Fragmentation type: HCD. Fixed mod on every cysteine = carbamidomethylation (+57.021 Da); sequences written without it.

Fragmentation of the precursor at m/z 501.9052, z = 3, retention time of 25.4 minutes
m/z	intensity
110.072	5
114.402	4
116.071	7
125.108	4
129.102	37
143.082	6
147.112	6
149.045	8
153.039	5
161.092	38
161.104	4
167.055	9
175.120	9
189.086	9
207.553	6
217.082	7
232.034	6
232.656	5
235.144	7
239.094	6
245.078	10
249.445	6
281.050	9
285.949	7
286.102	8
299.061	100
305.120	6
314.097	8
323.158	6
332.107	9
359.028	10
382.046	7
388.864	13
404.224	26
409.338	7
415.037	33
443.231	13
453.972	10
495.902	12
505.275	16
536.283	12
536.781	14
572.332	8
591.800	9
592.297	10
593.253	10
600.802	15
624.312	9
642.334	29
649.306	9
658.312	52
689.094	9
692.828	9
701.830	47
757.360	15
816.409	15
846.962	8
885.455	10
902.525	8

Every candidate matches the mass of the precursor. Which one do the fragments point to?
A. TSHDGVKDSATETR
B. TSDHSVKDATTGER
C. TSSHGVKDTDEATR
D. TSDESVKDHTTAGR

D, peptide TSDESVKDHTTAGR.

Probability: 0.99
Fragment ions:
- 110.072: imm(H)
- 161.092: a2
- 175.120: y1
- 189.086: b2
- 217.082: internal ES
- 245.078: internal DE
- 286.102: b3-H2O
- 314.097: internal SDE-H2O
- 332.107: internal SDE
- 404.224: y4
- 443.231: y8^2
- 495.902: p-H2O^3
- 505.275: y5
- 536.283: y10^2
- 536.781: y10^2 M+1
- 591.800: y11-H2O^2
- 592.297: y11-NH3^2
- 600.802: y11^2
- 624.312: y6-H2O
- 642.334: y6
- 649.306: y12-H2O^2
- 658.312: y12^2
- 692.828: y13-H2O^2
- 701.830: y13^2
- 757.360: y7
- 885.455: y8